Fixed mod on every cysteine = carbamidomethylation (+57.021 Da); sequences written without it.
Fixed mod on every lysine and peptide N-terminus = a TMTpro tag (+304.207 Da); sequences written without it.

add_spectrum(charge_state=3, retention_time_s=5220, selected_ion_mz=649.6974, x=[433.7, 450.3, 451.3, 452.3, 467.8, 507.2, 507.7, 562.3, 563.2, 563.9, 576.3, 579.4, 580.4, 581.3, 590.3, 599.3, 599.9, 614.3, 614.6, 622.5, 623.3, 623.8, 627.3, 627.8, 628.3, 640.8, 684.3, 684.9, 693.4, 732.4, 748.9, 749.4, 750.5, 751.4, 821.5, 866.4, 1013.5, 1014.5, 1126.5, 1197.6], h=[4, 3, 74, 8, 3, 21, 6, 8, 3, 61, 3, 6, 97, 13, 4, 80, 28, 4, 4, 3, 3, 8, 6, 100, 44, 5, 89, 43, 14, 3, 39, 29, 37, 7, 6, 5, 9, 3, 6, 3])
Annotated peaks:
- b9²⁺, 627.8
- y2, 580.4
- b10²⁺, 684.3
- b8²⁺, 599.3
- y1, 451.3
- b7²⁺, 563.9
- b11²⁺, 748.9
- y4, 750.5
- b6²⁺, 507.2
- y3, 693.4
- y2 iso1, 581.3
- b6, 1013.5
- y2-H2O, 562.3
- y1 iso1, 452.3
- y4 iso1, 751.4
- b7, 1126.5
- y5, 821.5
- b5, 866.4
- b8-H2O²⁺, 590.3
- y2-H2O iso1, 563.2
- b6 iso1, 1014.5
- y4-H2O, 732.4
- b8, 1197.6
- y6²⁺, 467.8
Ranking: {"EVM[+15.9949]DAFLAGLEK": "very strong"}
Calculated mass: 1946.0680 Da | Explained intensity: 78% | Backbone bonds with an ion: 7 of 11 | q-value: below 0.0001 | Protein: Transaldolase (tal, A0A291Q5R4) | Location: 174-185 | Neutral mass: 1946.070 Da

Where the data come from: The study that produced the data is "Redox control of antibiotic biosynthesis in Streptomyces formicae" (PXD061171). Sample species: Streptomyces formicae. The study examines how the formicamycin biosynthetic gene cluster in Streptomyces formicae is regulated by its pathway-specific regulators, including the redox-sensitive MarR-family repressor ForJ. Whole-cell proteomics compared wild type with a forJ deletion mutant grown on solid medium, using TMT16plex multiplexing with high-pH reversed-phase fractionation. Sample conditions: material: whole-cell biomass; medium: SFM agar; time: 5 days growth. The protease used was trypsin. The fragmentation method was CID, and the measurements were made on Orbitrap Eclipse. The fragment scans are low resolution (about ±0.5 m/z).